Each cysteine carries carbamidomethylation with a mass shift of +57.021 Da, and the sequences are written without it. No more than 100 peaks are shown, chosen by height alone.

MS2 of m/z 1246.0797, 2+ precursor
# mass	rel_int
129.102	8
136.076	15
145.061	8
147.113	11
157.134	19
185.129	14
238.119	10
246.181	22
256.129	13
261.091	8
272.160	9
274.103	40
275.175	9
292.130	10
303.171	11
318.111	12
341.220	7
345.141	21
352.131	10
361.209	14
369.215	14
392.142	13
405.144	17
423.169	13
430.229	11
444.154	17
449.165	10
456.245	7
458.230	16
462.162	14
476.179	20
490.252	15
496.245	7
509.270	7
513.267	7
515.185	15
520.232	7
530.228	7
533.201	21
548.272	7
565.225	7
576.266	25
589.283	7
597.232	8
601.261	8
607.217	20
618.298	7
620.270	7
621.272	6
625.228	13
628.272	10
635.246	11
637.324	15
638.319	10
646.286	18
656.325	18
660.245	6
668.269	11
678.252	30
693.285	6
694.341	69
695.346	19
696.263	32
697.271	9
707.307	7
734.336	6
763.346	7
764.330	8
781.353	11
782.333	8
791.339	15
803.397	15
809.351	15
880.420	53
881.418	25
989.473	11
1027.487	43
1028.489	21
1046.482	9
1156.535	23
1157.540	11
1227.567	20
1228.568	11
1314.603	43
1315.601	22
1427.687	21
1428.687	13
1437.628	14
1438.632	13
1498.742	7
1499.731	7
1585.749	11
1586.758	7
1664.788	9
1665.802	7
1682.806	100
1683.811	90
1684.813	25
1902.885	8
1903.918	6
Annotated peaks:
m/z 147.11: y1
m/z 246.18: y2
m/z 361.21: y3
m/z 490.25: y4
m/z 637.32: y5
m/z 694.34: y6
m/z 880.42: y7
m/z 1027.49: y8
m/z 1156.54: y9
m/z 1227.57: y10
m/z 1314.60: y11
m/z 1427.69: y12
m/z 1585.75: y14
m/z 1682.81: y15
m/z 1902.89: y17
m/z 185.13: b2
m/z 272.16: b3
m/z 458.23: b5
m/z 646.29: b7
m/z 809.35: b8
m/z 129.10: y1-H2O
m/z 1664.79: y15-H2O
m/z 628.27: b7-H2O
m/z 791.34: b8-H2O
m/z 157.13: a2
m/z 430.23: a5
m/z 781.35: a8
m/z 145.06: int(SG)
m/z 238.12: int(PSA-H2O)
m/z 256.13: int(PSA)
m/z 261.09: int(EM)
m/z 274.10: int(SGE)
m/z 318.11: int(GEM)
m/z 352.13: int(MGY)
m/z 369.22: int(PSAL)
m/z 392.14: int(FED)
m/z 405.14: int(SGEM)
m/z 449.17: int(GFED)
m/z 456.25: int(PSALS)
m/z 136.08: Imm-Y
m/z 695.35: y6 13C
m/z 881.42: y7 13C
m/z 1028.49: y8 13C
m/z 1157.54: y9 13C
m/z 1228.57: y10 13C
m/z 1315.60: y11 13C
m/z 1428.69: y12 13C
m/z 1586.76: y14 13C
m/z 1665.80: y15-H2O 13C
m/z 1683.81: y15 13C
m/z 1684.81: y15 13C2
Interpretation: AISGEMGYPSALSAEFWGFEDVK [near certain, 99%]
Modified residues: none; Elemental formula: C114H163N25O36S; Calculated mass: 2490.1413 Da; Error: +1.4 ppm; Explained intensity: 65%; Bonds covered: 19 of 22; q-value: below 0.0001; Source protein: 2-methylcitrate dehydratase (prpD, A0AAI8MPE0); Residues: 243-265; Protein's organism: Helicobacter cinaedi; Neutral mass: 2490.145 Da; Residues the ladder does not order: A1-I2, G4-E5, S10-A11

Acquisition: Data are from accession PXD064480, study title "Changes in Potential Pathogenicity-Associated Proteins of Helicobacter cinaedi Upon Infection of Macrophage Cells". organism=Helicobacter cinaedi CCUG 18818 = ATCC BAA-847. Recorded for this sample: strain: ATCC BAA-847. Enzymatic digestion was performed using trypsin. The instrument in this experiment was Q Exactive HF.